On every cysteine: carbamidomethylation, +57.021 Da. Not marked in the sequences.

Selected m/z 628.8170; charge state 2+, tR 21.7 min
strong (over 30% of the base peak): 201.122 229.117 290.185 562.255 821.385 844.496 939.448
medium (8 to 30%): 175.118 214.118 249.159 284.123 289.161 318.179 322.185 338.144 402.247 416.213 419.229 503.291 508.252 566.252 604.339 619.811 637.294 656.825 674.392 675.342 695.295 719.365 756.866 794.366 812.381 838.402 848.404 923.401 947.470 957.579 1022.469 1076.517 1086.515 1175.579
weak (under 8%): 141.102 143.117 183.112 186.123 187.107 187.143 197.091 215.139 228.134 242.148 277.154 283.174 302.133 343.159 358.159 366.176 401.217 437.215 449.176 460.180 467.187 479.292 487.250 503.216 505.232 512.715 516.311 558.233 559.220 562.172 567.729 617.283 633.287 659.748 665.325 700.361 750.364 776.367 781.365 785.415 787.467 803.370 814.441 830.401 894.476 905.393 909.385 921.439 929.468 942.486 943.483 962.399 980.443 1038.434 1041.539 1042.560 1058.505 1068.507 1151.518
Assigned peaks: 939.448 = y8 | 290.185 = a2 | 562.255 = y5 | 175.118 = y1 | 675.342 = y6 | 838.402 = y7 | 318.179 = b2 | 419.229 = b3 | 1086.515 = y9 | 619.811 = precursor-18^2 | 143.117 = a1 | 401.217 = b3-18 | 921.439 = y8-18 | 1068.507 = y9-18 | 505.232 = y4
Leading candidate: K(+42.01)FTYLGSQDR (0.65); or (+42.01)-KFTYLGSQDR (0.30)
Too few site-determining ions to place the modification firmly.
Protein match: Zinc finger CCCH-type antiviral protein 1 (ZC3HAV1, Q7Z2W4); Measured neutral mass: 1255.619 Da

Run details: Material from Homo sapiens was analysed. Experimental condition: run type: fraction series; strain: Jurkat; material: cell lysate; extract: ubiquitinated peptides (COFRADIC enrichment); method: Q Exactive. The proteins were cleaved with trypsin. Note that fragmentation was by HCD.